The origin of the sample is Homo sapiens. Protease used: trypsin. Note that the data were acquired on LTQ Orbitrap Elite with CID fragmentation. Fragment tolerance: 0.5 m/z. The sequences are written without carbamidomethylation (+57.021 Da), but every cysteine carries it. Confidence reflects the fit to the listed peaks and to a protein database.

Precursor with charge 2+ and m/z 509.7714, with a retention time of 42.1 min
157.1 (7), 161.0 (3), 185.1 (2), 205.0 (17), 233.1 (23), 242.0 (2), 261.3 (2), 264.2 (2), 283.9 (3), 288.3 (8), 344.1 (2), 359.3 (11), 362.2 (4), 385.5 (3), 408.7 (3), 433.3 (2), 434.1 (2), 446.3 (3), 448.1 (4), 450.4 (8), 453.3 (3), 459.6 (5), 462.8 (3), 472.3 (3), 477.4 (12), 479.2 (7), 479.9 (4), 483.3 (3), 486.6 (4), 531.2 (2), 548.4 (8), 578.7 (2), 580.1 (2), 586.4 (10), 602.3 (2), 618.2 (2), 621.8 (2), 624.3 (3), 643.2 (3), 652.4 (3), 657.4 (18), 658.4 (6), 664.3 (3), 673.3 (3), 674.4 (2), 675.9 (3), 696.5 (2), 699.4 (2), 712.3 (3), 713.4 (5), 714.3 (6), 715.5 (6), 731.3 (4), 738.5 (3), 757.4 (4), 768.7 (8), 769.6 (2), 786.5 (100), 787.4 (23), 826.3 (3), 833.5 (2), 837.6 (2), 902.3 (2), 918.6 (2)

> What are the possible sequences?
TMEANLALR
ID confidence: 0.99

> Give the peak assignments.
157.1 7 y1-H2O
161.0 3 unknown
185.1 2 unknown
205.0 17 a2
233.1 23 b2
242.0 2 unknown
261.3 2 unknown
264.2 2 unknown
283.9 3 unknown
288.3 8 y2
344.1 2 b3-H2O
359.3 11 y3
362.2 4 b3
385.5 3 unknown
408.7 3 unknown
433.3 2 b4
434.1 2 unknown
446.3 3 unknown
448.1 4 unknown
450.4 8 y8-H2O²⁺
453.3 3 unknown
459.6 5 unknown
462.8 3 unknown
472.3 3 y4
477.4 12 unknown
479.2 7 unknown
479.9 4 unknown
483.3 3 unknown
486.6 4 unknown
531.2 2 unknown
548.4 8 unknown
578.7 2 unknown
580.1 2 unknown
586.4 10 y5
602.3 2 unknown
618.2 2 unknown
621.8 2 unknown
624.3 3 unknown
643.2 3 b6-NH3
652.4 3 unknown
657.4 18 y6
658.4 6 y6+i
664.3 3 unknown
673.3 3 unknown
674.4 2 unknown
675.9 3 unknown
696.5 2 unknown
699.4 2 unknown
712.3 3 unknown
713.4 5 b7-H2O
714.3 6 b7-NH3
715.5 6 unknown
731.3 4 b7
738.5 3 unknown
757.4 4 unknown
768.7 8 unknown
769.6 2 unknown
786.5 100 y7
787.4 23 y7+i
826.3 3 unknown
833.5 2 unknown
837.6 2 unknown
902.3 2 unknown
918.6 2 unknown

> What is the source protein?
Complement C2 (C2, P06681), residues 585 to 593.